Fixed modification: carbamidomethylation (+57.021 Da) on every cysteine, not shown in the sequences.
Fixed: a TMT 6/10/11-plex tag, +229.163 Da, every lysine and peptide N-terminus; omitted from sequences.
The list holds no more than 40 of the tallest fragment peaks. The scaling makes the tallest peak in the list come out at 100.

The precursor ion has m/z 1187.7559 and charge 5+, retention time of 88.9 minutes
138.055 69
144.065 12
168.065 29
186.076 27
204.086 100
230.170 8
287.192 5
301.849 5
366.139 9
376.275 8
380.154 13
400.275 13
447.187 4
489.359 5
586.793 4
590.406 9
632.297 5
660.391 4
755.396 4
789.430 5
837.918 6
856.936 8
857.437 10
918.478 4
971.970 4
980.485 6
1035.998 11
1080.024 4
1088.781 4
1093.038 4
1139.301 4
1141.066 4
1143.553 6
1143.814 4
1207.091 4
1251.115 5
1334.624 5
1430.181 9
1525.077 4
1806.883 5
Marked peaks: no assignments
Peptide call: none found
Observed mass: 5933.743 Da

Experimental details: Sample origin: Haliotis discus hannai. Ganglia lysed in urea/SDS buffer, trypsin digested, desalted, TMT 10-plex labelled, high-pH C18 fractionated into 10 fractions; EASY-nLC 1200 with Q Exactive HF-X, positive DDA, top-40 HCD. Recorded for this sample: run type: fraction series; material: cerebral ganglion; time of day: 00:00 (group D) and 12:00 (group L) mixed in TMT set. Protease: trypsin. Fragmentation was carried out by HCD.